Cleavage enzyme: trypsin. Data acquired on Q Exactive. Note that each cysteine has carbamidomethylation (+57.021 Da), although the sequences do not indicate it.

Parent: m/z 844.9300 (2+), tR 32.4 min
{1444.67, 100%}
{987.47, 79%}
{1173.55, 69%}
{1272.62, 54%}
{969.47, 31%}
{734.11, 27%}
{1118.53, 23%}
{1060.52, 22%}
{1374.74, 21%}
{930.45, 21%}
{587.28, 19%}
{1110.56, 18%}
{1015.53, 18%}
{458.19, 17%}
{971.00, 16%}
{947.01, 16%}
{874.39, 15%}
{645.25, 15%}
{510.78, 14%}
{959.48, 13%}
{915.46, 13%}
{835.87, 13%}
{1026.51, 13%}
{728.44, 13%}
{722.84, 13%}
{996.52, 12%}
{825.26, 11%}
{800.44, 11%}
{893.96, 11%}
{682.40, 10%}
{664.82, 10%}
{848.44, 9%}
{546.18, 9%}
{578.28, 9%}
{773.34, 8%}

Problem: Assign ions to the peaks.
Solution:
1444.67  b15+
987.47  b11+
1173.55  b12+
1272.62  b13+
969.47  b11-H2O+
587.28  b12++
874.39  b10+
645.25  b8+
959.48  a11+
722.84  b15++
546.18  b7+
578.28  b12-H2O++
773.34  b9+

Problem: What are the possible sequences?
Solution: GGSGGDDVKTLWVGDLL (very strong)